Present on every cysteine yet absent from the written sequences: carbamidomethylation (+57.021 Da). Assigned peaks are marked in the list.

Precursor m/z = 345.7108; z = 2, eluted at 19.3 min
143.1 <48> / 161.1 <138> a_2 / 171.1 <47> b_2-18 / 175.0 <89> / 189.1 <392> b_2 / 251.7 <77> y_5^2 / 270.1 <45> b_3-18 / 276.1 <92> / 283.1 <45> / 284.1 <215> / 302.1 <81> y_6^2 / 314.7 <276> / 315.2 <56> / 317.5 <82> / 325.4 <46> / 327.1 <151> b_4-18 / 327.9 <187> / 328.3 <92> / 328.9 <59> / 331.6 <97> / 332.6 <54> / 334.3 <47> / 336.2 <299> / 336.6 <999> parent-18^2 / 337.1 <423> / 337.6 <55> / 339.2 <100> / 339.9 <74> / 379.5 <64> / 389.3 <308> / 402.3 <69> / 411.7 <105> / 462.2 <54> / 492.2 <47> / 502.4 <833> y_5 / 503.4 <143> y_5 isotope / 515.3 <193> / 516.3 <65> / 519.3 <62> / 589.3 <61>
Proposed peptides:
  STVGKAK (more likely than not, 75%)
Measured neutral mass: 689.407 Da

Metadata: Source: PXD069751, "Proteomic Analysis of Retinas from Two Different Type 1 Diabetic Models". The sample analysed here came from Mus musculus. Recorded for this sample: material: retina. The protease used was trypsin. Fragment spectra were generated by CID and measured on Orbitrap Eclipse. Fragment tolerance: 0.5 m/z.